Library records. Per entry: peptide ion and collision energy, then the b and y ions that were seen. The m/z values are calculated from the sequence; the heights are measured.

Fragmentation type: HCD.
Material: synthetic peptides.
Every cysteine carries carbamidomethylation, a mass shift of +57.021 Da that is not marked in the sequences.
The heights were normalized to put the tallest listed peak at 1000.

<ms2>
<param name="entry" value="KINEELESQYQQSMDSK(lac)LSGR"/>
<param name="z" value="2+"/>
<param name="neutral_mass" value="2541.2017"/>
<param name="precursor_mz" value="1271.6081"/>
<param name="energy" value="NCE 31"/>
<mz_array>175.119 232.140 242.186 319.172 356.229 432.257 485.272 614.314 632.373 719.405 727.398 834.432 856.441 912.409 943.473 965.472 1052.504 1071.532 1112.526 1151.019 1180.563 1234.595 1308.621 1362.654 1471.685 1490.712 1577.744 1599.743 1686.775 1708.785 1815.818 1823.812 1910.844 1928.902</mz_array>
<intensity_array>571 423 95 1000 102 359 139 440 307 925 381 419 497 48 377 217 675 215 72 211 562 268 699 294 467 132 37 271 260 54 666 164 18 258</intensity_array>
<ann>"y1" "y2" "b2" "y3" "b3" "y4" "b4" "b5" "y5" "y6" "b6" "y7" "b7" "b15(2+)" "b8" "y8" "y9" "b9" "b18(2+)" "y19(2+)" "y10" "b10" "y11" "b11" "y12" "b12" "b13" "y13" "y14" "b14" "y15" "b15" "b16" "y16"</ann>
</ms2>

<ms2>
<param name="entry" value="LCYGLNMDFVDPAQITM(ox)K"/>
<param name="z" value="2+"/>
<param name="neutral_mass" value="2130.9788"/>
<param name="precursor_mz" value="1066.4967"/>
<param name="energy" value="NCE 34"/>
<mz_array>147.113 294.148 395.196 508.280 804.428 919.455 1018.524 1280.619</mz_array>
<intensity_array>377 214 527 292 1000 256 183 184</intensity_array>
<ann>"y1" "y2" "y3" "y4" "y7" "y8" "y9" "y11"</ann>
</ms2>

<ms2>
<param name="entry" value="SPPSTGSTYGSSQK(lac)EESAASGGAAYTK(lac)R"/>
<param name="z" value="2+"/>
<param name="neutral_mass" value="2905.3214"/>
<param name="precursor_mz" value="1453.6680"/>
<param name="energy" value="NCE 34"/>
<mz_array>175.119 185.092 282.145 476.283 527.246 639.346 710.383 895.463 982.495 1053.532 1124.569 1211.601 1469.687</mz_array>
<intensity_array>682 746 490 400 388 471 434 823 1000 861 435 616 318</intensity_array>
<ann>"y1" "b2" "b3" "y3" "b6" "y4" "y5" "y8" "y9" "y10" "y11" "y12" "y14"</ann>
</ms2>

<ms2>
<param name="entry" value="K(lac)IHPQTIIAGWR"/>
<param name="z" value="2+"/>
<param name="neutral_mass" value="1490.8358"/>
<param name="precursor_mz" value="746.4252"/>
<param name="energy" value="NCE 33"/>
<mz_array>175.119 314.207 418.220 451.266 489.257 521.296 589.825 602.341 646.367 715.425 816.473 890.509 944.531 1003.594 1041.584 1131.652 1178.643</mz_array>
<intensity_array>85 47 11 380 35 91 186 28 12 26 75 15 76 13 1000 19 118</intensity_array>
<ann>"y1" "b2" "y3" "b3" "y4" "y9(2+)" "y10(2+)" "y5" "y11(2+)" "y6" "y7" "b7" "y8" "b8" "y9" "b10" "y10"</ann>
</ms2>

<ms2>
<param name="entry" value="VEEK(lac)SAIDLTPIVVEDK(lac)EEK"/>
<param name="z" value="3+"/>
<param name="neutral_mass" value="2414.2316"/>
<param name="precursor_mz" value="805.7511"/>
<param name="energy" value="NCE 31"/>
<mz_array>147.113 203.103 229.118 358.161 415.219 472.732 529.274 558.277 579.798 580.806 605.314 629.332 645.309 679.856 716.346 720.341 734.401 829.430 848.456 849.384 944.457 948.452 1029.546 1047.520 1057.541 1158.589 1160.604 1257.657 1358.705 1471.789</mz_array>
<intensity_array>403 8 630 98 222 129 120 163 210 95 141 427 140 41 456 367 52 209 45 750 606 1000 86 877 55 67 217 996 17 22</intensity_array>
<ann>"y1" "y3(2+)" "b2" "b3" "b7(2+)" "b8(2+)" "b9(2+)" "b4" "b10(2+)" "y9(2+)" "y4" "y10(2+)" "b5" "y11(2+)" "b6" "y5" "b13(2+)" "b7" "b15(2+)" "y6" "b8" "y7" "y17(2+)" "y8" "b9" "b10" "y9" "y10" "y11" "y12"</ann>
</ms2>